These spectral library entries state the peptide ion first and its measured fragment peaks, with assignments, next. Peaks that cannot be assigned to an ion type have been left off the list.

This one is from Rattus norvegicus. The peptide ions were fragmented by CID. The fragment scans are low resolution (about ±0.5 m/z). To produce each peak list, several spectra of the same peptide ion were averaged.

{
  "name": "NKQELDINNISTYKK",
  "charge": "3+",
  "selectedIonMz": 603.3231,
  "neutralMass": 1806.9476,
  "mz": [226.2,484.4,500.4,535.4,539.2,541.0,565.6,592.2,626.4,627.4,655.1,719.6,728.3,729.4,739.4,740.5,783.6,831.7,841.5,853.5,967.5,1069.4],
  "abundance": [8,13,8,16,10,100,20,99,59,17,21,40,36,11,18,8,72,8,11,13,11,8],
  "ann": ["b2-NH3","y8²⁺","b4","b9²⁺","y4","y9²⁺","y14³⁺","b10²⁺","y5","y5 isotope","y11²⁺","y12²⁺","b6","b6 isotope","y6","y6 isotope","y13²⁺","b14²⁺","b7","y7","y8","b9"]
}
How sure: very high

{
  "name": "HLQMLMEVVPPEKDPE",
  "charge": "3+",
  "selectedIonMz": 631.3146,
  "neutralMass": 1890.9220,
  "mz": [245.1,406.4,455.7,491.8,541.4,589.8,714.4,715.3,793.4,811.4,812.4,824.6,873.1,883.4,884.4,910.5,982.4,983.4,1081.5,1082.5],
  "abundance": [7,100,4,33,86,3,5,2,2,96,25,55,5,6,3,2,19,7,34,13],
  "ann": ["y2","y7²⁺","y8²⁺","b8²⁺","b9²⁺","b10²⁺","y6","y6 isotope","y7-H2O","y7","y7 isotope","b14²⁺","b15²⁺","b7","b7 isotope","y8","b8","b8 isotope","b9","b9 isotope"]
}
How sure: very high